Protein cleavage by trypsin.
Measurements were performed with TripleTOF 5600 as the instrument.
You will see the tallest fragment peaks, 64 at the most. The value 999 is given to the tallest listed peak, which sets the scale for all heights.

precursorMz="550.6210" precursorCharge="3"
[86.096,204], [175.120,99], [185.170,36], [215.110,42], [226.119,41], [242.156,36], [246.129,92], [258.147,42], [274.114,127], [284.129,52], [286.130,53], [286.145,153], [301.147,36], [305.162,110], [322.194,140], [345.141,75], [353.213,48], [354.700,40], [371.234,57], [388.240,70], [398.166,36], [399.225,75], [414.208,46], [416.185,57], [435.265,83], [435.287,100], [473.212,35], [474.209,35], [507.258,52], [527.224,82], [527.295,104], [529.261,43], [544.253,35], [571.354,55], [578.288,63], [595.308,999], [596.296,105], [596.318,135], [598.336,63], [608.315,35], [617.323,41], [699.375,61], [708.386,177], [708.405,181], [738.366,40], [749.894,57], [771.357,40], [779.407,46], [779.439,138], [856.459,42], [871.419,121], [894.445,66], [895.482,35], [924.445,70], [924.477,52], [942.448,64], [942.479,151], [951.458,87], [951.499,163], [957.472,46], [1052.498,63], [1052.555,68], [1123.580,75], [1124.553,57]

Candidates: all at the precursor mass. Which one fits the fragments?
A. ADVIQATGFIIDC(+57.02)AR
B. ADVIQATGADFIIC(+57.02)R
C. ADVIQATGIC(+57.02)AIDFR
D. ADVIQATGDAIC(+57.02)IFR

ADVIQATGDAIC(+57.02)IFR, choice D.

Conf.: almost certain, 99%
Peak assignments:
86.10  imm. L/I
175.12  y1
258.15  a3
286.15  b3
305.16  y2-NH3
345.14  internal ATGD
354.70  y5++
399.23  b4
435.27  y3
595.31  y4
699.38  b7
708.39  y5
738.37  b8-H2O
871.42  b9
894.45  y7
924.45  b10-H2O
942.45  b10
951.46  y8